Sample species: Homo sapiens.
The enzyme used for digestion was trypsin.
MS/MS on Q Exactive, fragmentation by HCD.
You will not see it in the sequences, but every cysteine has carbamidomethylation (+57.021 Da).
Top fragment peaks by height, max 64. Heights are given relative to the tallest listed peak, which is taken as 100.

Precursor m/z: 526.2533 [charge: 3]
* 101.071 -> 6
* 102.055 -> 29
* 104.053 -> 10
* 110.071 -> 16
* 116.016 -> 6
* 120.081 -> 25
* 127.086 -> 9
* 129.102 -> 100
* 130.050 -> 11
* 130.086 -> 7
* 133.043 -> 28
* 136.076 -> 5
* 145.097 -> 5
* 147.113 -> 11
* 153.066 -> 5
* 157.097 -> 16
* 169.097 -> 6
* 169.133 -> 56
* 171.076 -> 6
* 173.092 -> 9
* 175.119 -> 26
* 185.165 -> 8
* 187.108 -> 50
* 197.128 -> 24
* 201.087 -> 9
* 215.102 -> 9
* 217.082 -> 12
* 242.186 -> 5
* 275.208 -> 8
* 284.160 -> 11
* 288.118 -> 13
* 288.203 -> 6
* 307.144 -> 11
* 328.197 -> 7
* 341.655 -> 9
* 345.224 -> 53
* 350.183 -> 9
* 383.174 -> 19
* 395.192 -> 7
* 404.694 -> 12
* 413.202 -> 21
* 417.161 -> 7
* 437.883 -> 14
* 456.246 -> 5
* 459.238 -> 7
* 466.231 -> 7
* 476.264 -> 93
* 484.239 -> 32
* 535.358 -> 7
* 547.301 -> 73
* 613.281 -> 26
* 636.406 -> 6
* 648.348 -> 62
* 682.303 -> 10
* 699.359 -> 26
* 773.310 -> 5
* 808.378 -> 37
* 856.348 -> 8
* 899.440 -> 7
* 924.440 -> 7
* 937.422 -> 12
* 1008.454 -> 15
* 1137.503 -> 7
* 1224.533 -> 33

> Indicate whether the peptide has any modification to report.
No.

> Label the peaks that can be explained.
175.119 y1, 288.203 y2, 345.224 y3, 476.264 y4, 547.301 y5, 648.348 y6, 808.378 y7, 404.694 y7^2, 937.422 y8, 1008.454 y9, 1137.503 y10, 1224.533 y11, 157.097 b2, 328.197 y3-NH3, 459.238 y4-NH3, 129.102 a2, 145.097 int TA-CO, 169.097 int VS-H2O, 169.133 int VP-CO, 173.092 int TA, 187.108 int VS, 197.128 int VP, 201.087 int EA, 217.082 int SE, 284.160 int PVS, 288.118 int SEA, 413.202 int PVSE, 417.161 int SEAE, 484.239 int PVSEA, 613.281 int PVSEAE, 102.055 Imm-E, 104.053 Imm-M, 133.043 Imm-C(cam)

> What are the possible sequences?
GVPVSEAECTAMGLR [99%]

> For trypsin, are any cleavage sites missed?
None were missed.

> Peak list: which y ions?
y1, y2, y3, y4, y5, y6, y7, y8, y9, y10 and y11.